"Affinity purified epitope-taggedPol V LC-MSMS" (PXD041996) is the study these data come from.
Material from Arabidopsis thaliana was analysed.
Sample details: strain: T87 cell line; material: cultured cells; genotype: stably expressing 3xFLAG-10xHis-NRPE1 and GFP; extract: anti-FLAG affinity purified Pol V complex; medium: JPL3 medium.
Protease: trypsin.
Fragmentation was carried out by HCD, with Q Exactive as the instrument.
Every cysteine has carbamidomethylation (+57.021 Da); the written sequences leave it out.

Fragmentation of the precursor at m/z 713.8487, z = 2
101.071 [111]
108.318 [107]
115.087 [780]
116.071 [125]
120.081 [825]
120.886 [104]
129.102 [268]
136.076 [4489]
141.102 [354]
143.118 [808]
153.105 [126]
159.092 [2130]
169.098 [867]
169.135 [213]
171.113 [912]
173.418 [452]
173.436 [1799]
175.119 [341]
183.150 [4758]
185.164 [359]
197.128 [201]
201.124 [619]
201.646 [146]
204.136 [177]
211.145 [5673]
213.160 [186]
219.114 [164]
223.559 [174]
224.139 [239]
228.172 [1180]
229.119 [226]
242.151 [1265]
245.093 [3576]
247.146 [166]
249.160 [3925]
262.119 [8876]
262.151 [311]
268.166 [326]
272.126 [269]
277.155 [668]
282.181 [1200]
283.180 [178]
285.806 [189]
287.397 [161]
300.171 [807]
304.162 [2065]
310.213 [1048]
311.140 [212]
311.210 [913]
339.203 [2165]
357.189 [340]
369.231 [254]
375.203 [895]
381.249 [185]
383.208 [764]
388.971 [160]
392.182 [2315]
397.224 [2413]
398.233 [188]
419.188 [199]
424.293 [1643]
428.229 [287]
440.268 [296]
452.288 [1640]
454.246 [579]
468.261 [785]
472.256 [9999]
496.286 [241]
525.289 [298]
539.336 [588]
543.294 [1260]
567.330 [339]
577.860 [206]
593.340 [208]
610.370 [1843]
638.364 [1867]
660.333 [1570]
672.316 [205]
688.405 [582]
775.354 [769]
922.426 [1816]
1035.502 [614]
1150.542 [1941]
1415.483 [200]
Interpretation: YIDIFDQIDER
Posterior probability: 99%
PTMs: none | Formula: C64H95N15O22 | Measured neutral mass: 1425.683 Da | Cleavage: one end was not made by the enzyme
Marked peaks: immonium Q at 101.071, immonium F at 120.081, immonium Y at 136.076, y1 at 175.119, a2 at 249.160, b2 at 277.155, y2 at 304.162, b3 at 392.182, y3 at 419.188, y5 at 660.333, y6 at 775.354, y7 at 922.426, y8 at 1035.502, y9 at 1150.542